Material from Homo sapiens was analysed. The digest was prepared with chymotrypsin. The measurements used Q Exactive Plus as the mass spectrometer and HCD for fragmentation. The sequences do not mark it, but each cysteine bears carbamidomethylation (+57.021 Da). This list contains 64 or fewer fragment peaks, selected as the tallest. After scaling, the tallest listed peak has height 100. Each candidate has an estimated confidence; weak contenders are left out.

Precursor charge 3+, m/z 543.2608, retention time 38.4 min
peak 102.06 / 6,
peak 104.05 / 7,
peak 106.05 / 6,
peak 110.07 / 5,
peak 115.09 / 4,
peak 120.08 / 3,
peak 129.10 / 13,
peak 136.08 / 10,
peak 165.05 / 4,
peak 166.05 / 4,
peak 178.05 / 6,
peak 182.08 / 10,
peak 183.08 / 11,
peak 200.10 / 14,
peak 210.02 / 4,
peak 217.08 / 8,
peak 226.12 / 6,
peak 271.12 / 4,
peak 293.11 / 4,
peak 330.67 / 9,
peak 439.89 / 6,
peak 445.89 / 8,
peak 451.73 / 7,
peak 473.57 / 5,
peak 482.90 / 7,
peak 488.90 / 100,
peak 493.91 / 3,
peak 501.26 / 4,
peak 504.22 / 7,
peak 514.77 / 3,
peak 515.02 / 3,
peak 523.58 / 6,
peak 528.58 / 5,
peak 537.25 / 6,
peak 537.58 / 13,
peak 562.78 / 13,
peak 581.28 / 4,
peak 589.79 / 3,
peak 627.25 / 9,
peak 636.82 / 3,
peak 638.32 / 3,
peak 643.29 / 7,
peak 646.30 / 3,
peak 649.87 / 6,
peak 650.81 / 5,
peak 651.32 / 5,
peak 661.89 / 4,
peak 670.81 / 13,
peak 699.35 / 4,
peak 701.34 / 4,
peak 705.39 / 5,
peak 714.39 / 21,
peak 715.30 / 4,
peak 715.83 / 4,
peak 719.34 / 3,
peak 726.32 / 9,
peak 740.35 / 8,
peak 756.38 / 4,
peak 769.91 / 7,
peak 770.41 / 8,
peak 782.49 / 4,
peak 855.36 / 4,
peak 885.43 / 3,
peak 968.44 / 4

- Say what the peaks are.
  670.81 y10++ | 537.58 parent-NH3+++ | 562.78 y8++ | 136.08 imm. Y | 182.08 y1 | 330.67 b5++ | 726.32 y5 | 627.25 y4 | 740.35 y11-NH3++ | 451.73 b7++ | 504.22 b4 | 643.29 b5-NH3 | 104.05 imm. M | 102.06 imm. E | 537.25 parent-H2O+++ | 581.28 b9++ | 501.26 b8++ | 293.11 y2-H2O | 271.12 b2-NH3 | 756.38 b6-NH3 | 855.36 y6 | 885.43 b7-NH3

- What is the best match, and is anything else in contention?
  MRTDRLEVCREY (high, 99%)

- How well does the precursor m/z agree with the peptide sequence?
  A theoretical m/z of 543.2608 puts the error at 0.0 ppm.

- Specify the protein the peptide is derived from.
  Muscleblind-like protein 1 (MBNL1, Q9NR56), residues 177 to 188.

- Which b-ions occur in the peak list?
  b4, b5, b7, b8 and b9.

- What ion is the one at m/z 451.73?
  The peak at m/z 451.73 comes from b7++, that is, the first 7 residues (MRTDRLE), charge 2+.